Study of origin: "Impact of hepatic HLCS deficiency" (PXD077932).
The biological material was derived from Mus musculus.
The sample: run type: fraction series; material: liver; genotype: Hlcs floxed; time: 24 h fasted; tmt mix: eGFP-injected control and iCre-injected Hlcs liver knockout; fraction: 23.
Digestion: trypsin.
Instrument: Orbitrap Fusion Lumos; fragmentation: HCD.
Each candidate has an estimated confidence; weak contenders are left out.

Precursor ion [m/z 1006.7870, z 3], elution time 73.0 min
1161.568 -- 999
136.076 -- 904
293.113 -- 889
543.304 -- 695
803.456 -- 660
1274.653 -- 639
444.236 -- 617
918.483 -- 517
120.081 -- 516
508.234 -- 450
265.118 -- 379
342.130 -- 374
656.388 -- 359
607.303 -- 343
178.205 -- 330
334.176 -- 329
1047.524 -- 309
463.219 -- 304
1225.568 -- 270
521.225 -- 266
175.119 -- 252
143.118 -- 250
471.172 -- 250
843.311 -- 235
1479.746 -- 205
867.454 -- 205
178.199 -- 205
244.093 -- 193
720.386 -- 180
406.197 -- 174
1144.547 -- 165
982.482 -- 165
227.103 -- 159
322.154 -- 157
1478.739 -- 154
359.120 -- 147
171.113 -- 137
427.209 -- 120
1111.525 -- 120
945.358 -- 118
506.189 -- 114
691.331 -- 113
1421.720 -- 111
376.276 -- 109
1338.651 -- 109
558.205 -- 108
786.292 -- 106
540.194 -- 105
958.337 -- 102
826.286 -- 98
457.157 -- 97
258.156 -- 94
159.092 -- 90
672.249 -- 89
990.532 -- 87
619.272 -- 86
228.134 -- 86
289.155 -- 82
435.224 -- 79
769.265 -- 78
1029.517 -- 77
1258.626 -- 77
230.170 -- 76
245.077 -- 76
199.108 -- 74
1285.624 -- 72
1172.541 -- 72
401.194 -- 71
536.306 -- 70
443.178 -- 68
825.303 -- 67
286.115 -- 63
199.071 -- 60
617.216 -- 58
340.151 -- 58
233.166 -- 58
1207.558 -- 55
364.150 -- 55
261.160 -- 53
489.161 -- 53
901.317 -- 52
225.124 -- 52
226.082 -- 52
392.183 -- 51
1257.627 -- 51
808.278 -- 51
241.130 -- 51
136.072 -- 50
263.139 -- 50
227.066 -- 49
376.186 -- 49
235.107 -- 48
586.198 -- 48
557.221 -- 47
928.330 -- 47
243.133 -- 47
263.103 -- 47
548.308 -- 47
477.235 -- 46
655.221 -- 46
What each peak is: y1 +R 175.119, y2 +M(ox) 322.154, y3 +W 508.234, y4 +V 607.303, y5 +I 720.386, y6 +F 867.454, y7 +D 982.482, y8 +E 1111.525, y9 +N 1225.568, y10 +I 1338.651, b2 +AV 171.113, b3 +Y 334.176, b4 +E 463.219, b6 +LD 691.331, y2-CH4SO 258.156, y3-CH4SO 444.236, y4-CH4SO 543.304, y5-CH4SO 656.388, y6-CH4SO 803.456, y7-CH4SO 918.483, y8-CH4SO 1047.524, y9-CH4SO 1161.568, y9-H2O 1207.558, y10-CH4SO 1274.653, y11-CH4SO 1421.720, y12-CH4SO 1478.739, a2 143.118, a4 435.224, int(NNG) 286.115, int(DPE) 342.130, int(NED) 359.120, int(DFI) 376.186, int(VYE) 392.183, int(YEL) 406.197, int(DPED) 457.157, int(PEDE) 471.172, int(NEDF) 506.189, int(YELD) 521.225, int(PEDES) 558.205, int(PEDESN) 672.249, imm. F 120.081, imm. Y 136.076, imm. W 159.092, y12-CH4SO 13C 1479.746
Peptide matches: {"AVYELDPEDESNNGFINEDFIVWM(ox)R": "99%"}
Modifications: oxidation on M24 | Molecular formula: C134H192N32O46S | Mass error: +0.1 ppm | Backbone bonds with an ion: 14 of 24 | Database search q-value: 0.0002 | Source protein: Cell cycle control protein 50A (Tmem30a, Q8VEK0) | Residues the ladder does not order: A1-V2, L5-D6, P7-F15